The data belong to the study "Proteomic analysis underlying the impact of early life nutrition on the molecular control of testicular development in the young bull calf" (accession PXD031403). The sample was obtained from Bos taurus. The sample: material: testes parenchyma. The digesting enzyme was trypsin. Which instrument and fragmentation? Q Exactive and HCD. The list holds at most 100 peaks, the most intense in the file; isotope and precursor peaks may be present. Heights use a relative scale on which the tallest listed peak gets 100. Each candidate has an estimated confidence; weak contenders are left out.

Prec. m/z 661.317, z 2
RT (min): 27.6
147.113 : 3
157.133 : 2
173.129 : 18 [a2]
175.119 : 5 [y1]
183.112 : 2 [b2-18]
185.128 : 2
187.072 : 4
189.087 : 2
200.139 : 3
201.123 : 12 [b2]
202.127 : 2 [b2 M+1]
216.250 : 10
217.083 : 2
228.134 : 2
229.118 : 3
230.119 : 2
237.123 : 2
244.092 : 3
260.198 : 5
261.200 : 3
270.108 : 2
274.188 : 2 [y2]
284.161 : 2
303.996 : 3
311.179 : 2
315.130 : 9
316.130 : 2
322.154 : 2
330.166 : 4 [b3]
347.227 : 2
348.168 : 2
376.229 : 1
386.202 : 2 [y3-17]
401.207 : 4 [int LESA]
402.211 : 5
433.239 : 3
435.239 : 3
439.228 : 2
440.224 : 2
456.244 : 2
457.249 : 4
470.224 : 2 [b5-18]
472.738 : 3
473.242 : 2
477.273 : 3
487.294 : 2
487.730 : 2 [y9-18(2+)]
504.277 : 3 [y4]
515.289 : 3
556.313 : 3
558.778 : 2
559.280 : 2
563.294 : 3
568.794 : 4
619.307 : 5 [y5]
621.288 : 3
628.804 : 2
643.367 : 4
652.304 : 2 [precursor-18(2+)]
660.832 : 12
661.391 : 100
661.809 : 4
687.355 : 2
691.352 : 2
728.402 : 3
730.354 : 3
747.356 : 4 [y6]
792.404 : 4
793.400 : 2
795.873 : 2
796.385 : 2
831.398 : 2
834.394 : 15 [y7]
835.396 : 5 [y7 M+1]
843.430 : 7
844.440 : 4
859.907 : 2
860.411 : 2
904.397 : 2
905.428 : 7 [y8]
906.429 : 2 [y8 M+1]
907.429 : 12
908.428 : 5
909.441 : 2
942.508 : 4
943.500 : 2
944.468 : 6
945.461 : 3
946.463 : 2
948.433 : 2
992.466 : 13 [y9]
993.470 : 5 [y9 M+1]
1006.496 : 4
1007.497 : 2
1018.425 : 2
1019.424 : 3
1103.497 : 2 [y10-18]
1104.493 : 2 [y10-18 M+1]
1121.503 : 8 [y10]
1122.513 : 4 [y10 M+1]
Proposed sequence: SLESASQDTEVR
Reliability: 99%
Theoretical neutral mass: 1320.6157 Da | Backbone bonds with an ion: 9 of 11 | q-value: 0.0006 | Protein match: Tyrosine-protein phosphatase non-receptor type (PTPN1, A0AAA9TFV5) | Residues: 361-372 | Measured neutral mass: 1320.619 Da | Cleavage: one end was not made by the enzyme | Residues whose order the peaks leave open: S1-L2, T9-E10